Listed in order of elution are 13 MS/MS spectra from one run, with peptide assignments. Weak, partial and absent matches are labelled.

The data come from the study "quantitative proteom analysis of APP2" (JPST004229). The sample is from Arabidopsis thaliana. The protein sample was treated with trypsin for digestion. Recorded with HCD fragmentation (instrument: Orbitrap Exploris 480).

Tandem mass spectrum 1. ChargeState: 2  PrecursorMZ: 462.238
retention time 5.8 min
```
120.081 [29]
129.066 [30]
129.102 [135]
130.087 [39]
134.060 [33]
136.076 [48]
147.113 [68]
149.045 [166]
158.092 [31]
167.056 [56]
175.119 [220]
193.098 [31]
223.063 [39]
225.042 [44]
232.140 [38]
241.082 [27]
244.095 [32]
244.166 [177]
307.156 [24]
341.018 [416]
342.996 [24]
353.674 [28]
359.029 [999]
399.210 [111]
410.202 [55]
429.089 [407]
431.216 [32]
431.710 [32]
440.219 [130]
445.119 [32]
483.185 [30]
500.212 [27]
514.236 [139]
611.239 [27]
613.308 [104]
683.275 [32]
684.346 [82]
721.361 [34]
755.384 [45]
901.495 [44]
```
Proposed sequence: GSDSFKGPK picked at isotope +1 (0.30); or KGGTSFGNR (0.10)
Different peptides fit this precursor.
Annotation, assuming the first:
  244.166 y2+
  129.102 y1-H2O+
  147.113 y1+
  130.087 y1-NH3+
  120.081 imm(F)

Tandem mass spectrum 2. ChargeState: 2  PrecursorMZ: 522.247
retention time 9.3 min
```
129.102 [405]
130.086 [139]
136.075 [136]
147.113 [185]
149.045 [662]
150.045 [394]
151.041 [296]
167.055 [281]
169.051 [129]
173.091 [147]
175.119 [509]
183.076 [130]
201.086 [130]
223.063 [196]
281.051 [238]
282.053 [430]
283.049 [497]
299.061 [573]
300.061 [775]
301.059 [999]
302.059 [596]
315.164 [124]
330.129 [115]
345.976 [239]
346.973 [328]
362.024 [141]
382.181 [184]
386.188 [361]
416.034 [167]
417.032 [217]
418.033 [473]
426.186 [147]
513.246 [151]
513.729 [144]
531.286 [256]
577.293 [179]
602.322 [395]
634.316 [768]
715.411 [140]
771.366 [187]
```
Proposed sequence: GTNHGSLSDR (0.85)
Annotation:
  634.316 y6+
  175.119 y1+
  386.188 y7++
  771.366 y7+
  577.293 y5+
  513.246 p-H2O++
  426.186 b9-H2O++
  513.729 p-NH3++

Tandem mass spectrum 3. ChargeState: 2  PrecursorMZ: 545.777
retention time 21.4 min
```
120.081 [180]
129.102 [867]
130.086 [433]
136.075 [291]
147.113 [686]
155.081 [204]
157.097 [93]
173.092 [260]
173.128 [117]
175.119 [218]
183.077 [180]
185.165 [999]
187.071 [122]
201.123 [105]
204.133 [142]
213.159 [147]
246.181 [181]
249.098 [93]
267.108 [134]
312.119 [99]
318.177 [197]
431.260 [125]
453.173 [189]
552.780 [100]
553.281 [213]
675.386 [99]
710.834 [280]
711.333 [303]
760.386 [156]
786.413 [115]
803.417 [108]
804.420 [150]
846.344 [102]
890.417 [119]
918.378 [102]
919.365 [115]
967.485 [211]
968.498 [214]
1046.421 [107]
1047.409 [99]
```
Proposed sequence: EAEESIINGK picked at isotope +1 (0.85)
Annotation:
  129.102 y1-H2O+
  147.113 y1+
  130.086 y1-NH3+
  173.092 a2+
  318.177 y3+
  183.077 b2-H2O+
  204.133 y2+
  431.260 y4+
  312.119 b3-H2O+

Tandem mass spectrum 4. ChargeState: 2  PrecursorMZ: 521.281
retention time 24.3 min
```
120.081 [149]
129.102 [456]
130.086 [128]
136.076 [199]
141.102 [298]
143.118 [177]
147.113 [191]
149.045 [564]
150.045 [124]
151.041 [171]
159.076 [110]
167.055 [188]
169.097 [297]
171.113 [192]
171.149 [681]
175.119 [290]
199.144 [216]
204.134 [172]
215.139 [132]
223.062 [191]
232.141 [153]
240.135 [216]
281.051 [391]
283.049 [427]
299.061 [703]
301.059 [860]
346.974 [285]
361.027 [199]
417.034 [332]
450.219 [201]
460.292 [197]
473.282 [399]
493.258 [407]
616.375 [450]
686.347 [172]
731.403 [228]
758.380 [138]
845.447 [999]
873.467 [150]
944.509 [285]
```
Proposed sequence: PAAVQELEGK (0.80)
Annotation:
  129.102 y1-H2O+
  141.102 a2+
  169.097 b2+
  944.509 y9+
  240.135 b3+
  147.113 y1+
  204.134 y2+
  873.467 y8+
  130.086 y1-NH3+

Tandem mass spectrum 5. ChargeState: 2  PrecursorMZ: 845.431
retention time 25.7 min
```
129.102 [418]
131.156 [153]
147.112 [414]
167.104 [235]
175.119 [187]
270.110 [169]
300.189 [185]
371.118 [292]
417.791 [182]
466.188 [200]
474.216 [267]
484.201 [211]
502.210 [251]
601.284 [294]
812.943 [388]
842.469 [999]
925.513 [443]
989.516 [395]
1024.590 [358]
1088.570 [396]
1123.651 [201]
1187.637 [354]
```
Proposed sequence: EGDSLVVM(ox)PNKEQVK picked at isotope +1 (0.90)
Annotation:
  842.469 y7+
  129.102 y1-H2O+
  147.112 y1+
  1088.570 y9+
  989.516 y8+
  1187.637 y10+
  601.284 b6+
  371.118 b4-H2O+
  474.216 a5+
  502.210 b5+
  484.201 b5-H2O+
  300.189 int. SLV

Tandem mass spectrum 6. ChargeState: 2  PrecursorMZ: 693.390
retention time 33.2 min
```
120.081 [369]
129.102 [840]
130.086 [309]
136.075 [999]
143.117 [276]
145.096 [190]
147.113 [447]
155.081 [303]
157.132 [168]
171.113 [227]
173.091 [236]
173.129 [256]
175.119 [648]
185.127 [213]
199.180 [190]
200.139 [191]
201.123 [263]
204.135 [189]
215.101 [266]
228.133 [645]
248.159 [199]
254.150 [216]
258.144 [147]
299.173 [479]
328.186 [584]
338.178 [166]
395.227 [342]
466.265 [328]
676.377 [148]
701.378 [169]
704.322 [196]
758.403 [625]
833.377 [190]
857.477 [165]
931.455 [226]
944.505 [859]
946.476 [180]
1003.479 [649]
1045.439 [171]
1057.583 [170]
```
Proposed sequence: VDLISVGPAKEEK picked at isotope +1 (0.99)
Annotation:
  944.505 y9+
  129.102 y1-H2O+
  758.403 y7+
  328.186 b3+
  147.113 y1+
  130.086 y1-NH3+
  215.101 b2+
  254.150 int. VGP
  1057.583 y10+
  701.378 y6+
  857.477 y8+
  258.144 y2-H2O+

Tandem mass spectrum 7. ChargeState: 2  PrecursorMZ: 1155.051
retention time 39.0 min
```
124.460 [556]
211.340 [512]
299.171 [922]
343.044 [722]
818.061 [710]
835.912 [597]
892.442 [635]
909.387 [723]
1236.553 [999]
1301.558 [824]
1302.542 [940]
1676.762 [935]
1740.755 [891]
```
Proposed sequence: unidentified

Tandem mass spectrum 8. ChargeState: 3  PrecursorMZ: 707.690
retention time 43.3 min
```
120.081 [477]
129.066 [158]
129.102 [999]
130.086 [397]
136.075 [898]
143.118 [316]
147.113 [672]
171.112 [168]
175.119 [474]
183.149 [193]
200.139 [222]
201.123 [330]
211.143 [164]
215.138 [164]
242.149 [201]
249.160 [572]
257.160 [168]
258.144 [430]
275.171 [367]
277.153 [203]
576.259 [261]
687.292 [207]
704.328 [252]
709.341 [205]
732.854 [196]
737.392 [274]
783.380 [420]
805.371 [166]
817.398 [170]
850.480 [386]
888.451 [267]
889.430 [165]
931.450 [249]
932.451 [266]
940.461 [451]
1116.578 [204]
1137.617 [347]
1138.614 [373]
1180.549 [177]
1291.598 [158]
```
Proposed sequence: unassigned

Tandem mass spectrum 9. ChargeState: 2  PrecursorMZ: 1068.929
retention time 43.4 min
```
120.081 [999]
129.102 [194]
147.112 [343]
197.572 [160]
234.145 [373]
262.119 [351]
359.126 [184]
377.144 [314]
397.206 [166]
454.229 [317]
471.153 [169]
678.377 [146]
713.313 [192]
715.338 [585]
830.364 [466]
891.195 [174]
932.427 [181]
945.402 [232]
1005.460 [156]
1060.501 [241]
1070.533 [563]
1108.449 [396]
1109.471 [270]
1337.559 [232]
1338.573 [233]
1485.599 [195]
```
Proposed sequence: FNDEFM(ox)TQYDN(deam)NFGYSK (0.95); or FNDEFM(ox)TQYDNN(deam)FGYSK (0.05)
Same sequence; the site is what is uncertain.
Annotation, assuming the first:
  120.081 imm(F)
  715.338 y6+
  830.364 y7+
  1108.449 y9+
  234.145 y2+
  262.119 b2+
  147.112 y1+
  454.229 y4+
  377.144 b3+
  1338.573 y11+ iso1
  945.402 y8+
  1337.559 y11+
  129.102 y1-H2O+
  397.206 y3+

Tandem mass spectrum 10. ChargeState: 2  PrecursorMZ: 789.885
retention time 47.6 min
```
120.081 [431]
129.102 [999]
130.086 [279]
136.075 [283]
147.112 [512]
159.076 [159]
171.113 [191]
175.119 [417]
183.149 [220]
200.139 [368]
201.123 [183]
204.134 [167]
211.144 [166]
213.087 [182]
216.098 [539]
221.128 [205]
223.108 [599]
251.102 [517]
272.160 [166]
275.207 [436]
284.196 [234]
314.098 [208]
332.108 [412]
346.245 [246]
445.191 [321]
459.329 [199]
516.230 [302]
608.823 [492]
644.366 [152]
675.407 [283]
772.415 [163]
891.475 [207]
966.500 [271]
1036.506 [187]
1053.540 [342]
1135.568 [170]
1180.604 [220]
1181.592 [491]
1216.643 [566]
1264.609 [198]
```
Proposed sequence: TNVEVDQIESW(diox)VK (0.35)
Annotation:
  129.102 y1-H2O+
  216.098 b2+
  147.112 y1+
  130.086 y1-NH3+
  1264.609 y10+
  1036.506 y8+
  1135.568 y9+

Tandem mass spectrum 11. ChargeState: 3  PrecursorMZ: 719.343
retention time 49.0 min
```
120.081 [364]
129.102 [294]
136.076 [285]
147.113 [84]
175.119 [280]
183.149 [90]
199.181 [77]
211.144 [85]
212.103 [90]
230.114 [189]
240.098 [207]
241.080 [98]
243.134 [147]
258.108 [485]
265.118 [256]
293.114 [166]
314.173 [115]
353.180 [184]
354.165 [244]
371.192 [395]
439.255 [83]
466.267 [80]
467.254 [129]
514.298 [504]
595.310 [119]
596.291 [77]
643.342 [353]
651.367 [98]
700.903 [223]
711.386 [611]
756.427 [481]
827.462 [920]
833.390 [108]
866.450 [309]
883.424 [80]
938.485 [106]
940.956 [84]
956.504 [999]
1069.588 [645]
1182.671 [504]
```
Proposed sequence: EYVVDVW(kyn)SGNHPFYLGNR (0.30)
Annotation:
  120.081 imm(F)
  866.450 y7+
  136.076 imm(Y)
  175.119 y1+
  265.118 a2+
  293.114 b2+
  833.390 y14++

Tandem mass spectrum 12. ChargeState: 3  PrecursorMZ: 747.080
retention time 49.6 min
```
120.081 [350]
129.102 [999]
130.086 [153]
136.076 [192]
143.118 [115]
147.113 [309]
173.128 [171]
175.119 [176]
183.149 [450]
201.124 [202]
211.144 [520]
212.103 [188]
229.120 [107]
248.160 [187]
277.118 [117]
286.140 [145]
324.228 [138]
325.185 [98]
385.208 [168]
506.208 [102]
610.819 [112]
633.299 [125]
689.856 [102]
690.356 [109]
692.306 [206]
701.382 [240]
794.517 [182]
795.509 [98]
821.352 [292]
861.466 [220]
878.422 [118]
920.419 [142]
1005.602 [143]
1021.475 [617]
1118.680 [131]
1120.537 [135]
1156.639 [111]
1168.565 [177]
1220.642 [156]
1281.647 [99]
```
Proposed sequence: VKPLLSGVPNLVTVESVDDEK picked at isotope +1 (0.90)
Annotation:
  129.102 y1-H2O+
  1021.475 y9+
  211.144 b2-NH3+
  147.113 y1+
  821.352 y7+
  692.306 y6+
  794.517 b8+
  130.086 y1-NH3+
  1005.602 b10+
  920.419 y8+
  324.228 int. PLL
  1120.537 y10+
  1118.680 b11+
  506.208 y4+
  325.185 int. PNL

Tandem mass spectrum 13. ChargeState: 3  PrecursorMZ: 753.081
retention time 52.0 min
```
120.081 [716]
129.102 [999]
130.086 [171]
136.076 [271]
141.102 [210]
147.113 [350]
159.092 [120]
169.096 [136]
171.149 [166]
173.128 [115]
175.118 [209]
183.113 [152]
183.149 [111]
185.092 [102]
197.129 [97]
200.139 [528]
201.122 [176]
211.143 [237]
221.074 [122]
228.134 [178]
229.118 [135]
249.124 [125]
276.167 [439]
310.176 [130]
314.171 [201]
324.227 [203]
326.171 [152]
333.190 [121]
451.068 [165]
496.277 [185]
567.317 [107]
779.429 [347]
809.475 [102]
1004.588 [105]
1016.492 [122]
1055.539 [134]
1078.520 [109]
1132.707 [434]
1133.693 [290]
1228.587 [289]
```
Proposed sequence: APNQGDGDQIKPLILSLSVYK picked at isotope +1 (0.90)
Annotation:
  129.102 y1-H2O+
  1132.707 y10+
  147.113 y1+
  136.076 imm(Y)
  141.102 a2+
  324.227 int. PLI
  496.277 y4+
  130.086 y1-NH3+
  169.096 b2+
  310.176 y2+
  809.475 y7+